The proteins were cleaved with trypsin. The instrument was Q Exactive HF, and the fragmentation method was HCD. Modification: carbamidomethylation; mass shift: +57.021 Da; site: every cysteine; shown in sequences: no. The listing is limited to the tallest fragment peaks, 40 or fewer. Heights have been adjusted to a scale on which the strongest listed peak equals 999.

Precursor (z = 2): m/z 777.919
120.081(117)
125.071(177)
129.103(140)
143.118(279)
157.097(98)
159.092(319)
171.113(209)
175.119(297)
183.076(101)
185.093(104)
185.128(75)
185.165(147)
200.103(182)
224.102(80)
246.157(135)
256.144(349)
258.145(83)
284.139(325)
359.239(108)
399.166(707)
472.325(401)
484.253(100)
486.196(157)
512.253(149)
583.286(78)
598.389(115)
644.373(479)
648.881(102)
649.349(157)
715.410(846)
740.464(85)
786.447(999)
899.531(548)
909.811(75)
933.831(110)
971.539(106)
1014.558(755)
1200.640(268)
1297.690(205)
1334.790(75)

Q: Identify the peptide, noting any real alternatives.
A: GLSPWDLAAGDLIAR
Reliability: secure, 99%

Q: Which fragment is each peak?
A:
143.118 a2
157.097 int SP-CO
159.092 W immonium
171.113 b2
175.119 y1
185.093 int SP
185.128 int LA
200.103 int AAG
246.157 y2
256.144 int PW-CO
258.145 b3
284.139 int PW
359.239 y3
399.166 int PWD
472.325 y4
484.253 int LSPW
486.196 int SPWD
512.253 int PWDL
583.286 int PWDLA
644.373 y6
649.349 y12++
715.410 y7
786.447 y8
899.531 y9
1014.558 y10
1200.640 y11
1297.690 y12

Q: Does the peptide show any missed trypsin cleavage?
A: Zero missed sites.

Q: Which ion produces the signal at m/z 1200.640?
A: The ion y11 accounts for m/z 1200.640: the last 11 residues (WDLAAGDLIAR), charge 1+.

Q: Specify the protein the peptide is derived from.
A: Inositol-1-monophosphatase (OGH68_27970, A0ABY6ID34), residues 217 to 231.